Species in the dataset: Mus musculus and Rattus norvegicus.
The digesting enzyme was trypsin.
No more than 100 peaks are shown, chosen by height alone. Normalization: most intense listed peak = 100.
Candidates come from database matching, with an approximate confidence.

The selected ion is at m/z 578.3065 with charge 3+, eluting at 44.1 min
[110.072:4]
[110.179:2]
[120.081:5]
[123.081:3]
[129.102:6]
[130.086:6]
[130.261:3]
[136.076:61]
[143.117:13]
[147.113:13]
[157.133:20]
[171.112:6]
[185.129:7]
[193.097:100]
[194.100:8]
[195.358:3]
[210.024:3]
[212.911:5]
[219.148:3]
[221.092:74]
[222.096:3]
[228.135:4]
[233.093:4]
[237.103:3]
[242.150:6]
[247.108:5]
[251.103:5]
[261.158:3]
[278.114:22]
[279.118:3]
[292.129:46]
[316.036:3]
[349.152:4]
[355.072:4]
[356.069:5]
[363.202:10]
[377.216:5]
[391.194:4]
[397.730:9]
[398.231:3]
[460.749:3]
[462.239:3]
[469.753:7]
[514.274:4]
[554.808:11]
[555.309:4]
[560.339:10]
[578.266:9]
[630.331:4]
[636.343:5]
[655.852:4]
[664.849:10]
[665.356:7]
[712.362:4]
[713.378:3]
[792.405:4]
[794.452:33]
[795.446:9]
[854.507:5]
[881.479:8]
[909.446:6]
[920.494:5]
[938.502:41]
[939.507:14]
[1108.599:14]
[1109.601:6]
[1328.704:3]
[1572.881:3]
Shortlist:
  GYAIGYGIGSPHAQTIK - 99%
Modified residues: none; Precursor mass error: +1.9 ppm; Explained intensity: 82%; Bonds covered: 10 of 16; Measured neutral mass: 1731.898 Da; Order not shown by the fragments: G1-Y2, G7-I8, P11-H12, A13-I16
Assigned peaks: 147.11 = y1, 560.34 = y5, 794.45 = y7, 397.73 = y7^2, 881.48 = y8, 938.50 = y9, 469.75 = y9^2, 1108.60 = y11, 554.81 = y11^2, 636.34 = y12^2, 1328.70 = y13, 664.85 = y13^2, 221.09 = b2, 292.13 = b3, 462.24 = b5, 129.10 = y1-H2O, 130.09 = y1-NH3, 920.49 = y9-H2O, 460.75 = y9-H2O^2, 655.85 = y13-H2O^2, 193.10 = a2, 143.12 = IG-CO internal, 157.13 = AI-CO internal, 171.11 = IG internal, 185.13 = AI internal, 228.14 = GIG internal, 242.15 = AIG internal, 278.11 = GYG internal, 391.19 = IGYG internal, 110.07 = imm H, 136.08 = imm Y, 194.10 = a2+i, 222.10 = b2+i, 279.12 = GYG internal+i, 398.23 = y7^2+i, 555.31 = y11^2+i, 665.36 = y13^2+i, 939.51 = y9+i, 1109.60 = y11+i